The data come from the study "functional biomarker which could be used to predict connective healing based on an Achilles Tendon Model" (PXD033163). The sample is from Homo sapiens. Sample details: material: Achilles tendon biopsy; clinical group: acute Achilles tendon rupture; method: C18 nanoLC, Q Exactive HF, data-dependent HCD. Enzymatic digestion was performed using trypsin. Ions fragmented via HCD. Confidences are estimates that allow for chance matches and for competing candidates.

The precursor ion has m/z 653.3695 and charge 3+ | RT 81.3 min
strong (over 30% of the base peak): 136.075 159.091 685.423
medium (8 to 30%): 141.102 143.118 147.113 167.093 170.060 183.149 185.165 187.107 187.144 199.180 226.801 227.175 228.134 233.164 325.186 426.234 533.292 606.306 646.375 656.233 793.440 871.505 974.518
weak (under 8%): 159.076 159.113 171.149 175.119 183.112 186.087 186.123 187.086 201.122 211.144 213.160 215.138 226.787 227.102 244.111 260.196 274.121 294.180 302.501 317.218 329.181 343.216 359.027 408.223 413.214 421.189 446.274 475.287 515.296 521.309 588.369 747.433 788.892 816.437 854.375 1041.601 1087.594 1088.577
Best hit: [+57.0215]-KFIC[+57.0215]PLTGLWPINTLK (confidence 50%); else K[+57.0215]FIC[+57.0215]PLTGLWPINTLK (confidence 40%)
Same sequence; the site is what is uncertain.
Species: Homo sapiens
What each peak is for the leading candidate: imm W (159.091), y6 (685.423), y1 (147.113), b4 (606.306), y7 (871.505), b8 (974.518), PL-28 internal (183.149), LT-28 internal (187.144), PIN internal (325.186), PINT internal (426.234), IN internal (228.134), y5 (588.369), b9 (1087.594), y4 (475.287), b1 (186.123), LT internal (215.138), y6(2+) (343.216), INT internal (329.181), b6 (816.437), TG internal (159.076), PL internal (211.144), y9 (1041.601), b3 (446.274), IC[+57.0215] internal (274.121), y2 (260.196), y9(2+) (521.309), FIC[+57.0215] internal (421.189)